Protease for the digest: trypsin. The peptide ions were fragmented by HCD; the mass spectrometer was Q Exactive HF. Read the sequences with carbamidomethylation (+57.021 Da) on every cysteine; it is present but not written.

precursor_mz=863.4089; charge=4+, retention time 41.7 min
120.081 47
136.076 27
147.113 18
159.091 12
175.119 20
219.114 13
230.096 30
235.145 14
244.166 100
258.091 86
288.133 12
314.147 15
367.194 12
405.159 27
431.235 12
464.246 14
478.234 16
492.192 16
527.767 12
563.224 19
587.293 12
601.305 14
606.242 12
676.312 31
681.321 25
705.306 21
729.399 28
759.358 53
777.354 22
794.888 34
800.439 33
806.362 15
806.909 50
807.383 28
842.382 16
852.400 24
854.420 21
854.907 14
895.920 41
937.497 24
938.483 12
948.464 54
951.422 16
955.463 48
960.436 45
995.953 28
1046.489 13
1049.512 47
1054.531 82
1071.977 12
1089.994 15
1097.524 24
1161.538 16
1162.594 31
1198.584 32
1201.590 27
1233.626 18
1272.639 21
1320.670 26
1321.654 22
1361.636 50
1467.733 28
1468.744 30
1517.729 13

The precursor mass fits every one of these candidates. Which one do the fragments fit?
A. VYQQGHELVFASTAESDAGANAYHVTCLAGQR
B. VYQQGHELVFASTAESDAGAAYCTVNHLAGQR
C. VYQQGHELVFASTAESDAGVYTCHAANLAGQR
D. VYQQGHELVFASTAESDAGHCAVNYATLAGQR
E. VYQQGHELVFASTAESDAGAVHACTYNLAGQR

Answer: C
Matches among the b and y ions: 19 for A, 19 for B, 26 for C, 19 for D and 19 for E.

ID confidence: 99%
Fragment annotation: {"immonium F": 120.08, "immonium Y": 136.08, "y1": 175.12, "internal FA": 219.11, "a2": 235.15, "internal QQG": 314.15, "y4": 431.24, "b8 2+": 478.23, "b9 2+": 527.77, "b10 2+": 601.31, "y12 2+": 681.32, "y7": 729.40, "y14 2+": 759.36, "y15 2+": 794.89, "y8": 800.44, "b7": 842.38, "y16 2+": 852.40, "y17 2+": 895.92, "y9": 937.50, "y18-H2O 2+": 951.42, "b8": 955.46, "y18 2+": 960.44, "b19 2+": 995.95, "y20 2+": 1046.49, "b9": 1054.53, "y21 2+": 1089.99, "y10": 1097.52, "y11": 1198.58, "b10": 1201.59, "b11": 1272.64, "y12": 1361.64, "y14": 1517.73}